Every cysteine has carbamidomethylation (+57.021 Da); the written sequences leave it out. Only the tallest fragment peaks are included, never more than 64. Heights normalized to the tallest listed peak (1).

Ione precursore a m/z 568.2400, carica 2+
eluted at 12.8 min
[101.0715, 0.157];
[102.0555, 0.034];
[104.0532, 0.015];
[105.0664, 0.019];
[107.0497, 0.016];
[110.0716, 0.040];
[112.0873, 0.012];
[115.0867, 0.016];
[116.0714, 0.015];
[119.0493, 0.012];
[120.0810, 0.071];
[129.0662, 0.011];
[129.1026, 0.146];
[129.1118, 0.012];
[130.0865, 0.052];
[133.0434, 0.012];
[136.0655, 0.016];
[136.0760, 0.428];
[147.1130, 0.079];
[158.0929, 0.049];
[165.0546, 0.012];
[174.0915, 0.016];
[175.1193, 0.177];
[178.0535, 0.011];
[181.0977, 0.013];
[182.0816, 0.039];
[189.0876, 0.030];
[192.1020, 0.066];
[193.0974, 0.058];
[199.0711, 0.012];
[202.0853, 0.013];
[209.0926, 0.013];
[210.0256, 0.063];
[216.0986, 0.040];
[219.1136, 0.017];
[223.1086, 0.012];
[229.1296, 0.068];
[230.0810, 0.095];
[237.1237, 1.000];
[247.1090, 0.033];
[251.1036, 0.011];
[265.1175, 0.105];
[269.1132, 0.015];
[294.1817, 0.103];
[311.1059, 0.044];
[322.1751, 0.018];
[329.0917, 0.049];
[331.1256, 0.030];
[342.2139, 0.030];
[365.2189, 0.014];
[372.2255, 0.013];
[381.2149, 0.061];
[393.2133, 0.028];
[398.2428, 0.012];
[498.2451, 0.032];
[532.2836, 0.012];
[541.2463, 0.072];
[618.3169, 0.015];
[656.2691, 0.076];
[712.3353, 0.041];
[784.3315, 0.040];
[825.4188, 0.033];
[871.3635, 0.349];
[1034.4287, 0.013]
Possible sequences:
  TYSQDCSFK	0.99
Modifications: only the fixed ones | Molecular formula: C48H70N12O18S | Cleavages seen: 8 of 8 | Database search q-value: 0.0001 | Protein match: Protein polybromo-1 (PBRM1, Q86U86) | Residues: 946-954 | Measured neutral mass: 1134.465 Da
Peaks accounted for: immonium Q = 101.0715, immonium F = 120.0810, y1-H2O = 129.1026, y1-NH3 = 130.0865, immonium C(cam) = 133.0434, immonium Y = 136.0760, y1 = 147.1130, int(SQ) = 216.0986, int(YS-CO) = 223.1086, a2 = 237.1237, b2-H2O = 247.1090, int(YS) = 251.1036, b2 = 265.1175, y2 = 294.1817, int(SQD) = 331.1256, y3 = 381.2149, y4 = 541.2463, y5 = 656.2691, y6 = 784.3315, y7 = 871.3635, y8 = 1034.4287

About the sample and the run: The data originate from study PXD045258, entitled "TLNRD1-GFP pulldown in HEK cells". The sample was taken from Homo sapiens. Conditions of this sample: strain: HEK293T; material: cell lysate; genotype: transient expression of GFP; treatment: GFP bait (control); medium: DMEM with 10% fetal bovine serum; extract: GFP-Trap pulldown. The peptides result from digestion with trypsin. Recorded with HCD fragmentation (instrument: Orbitrap Fusion Lumos).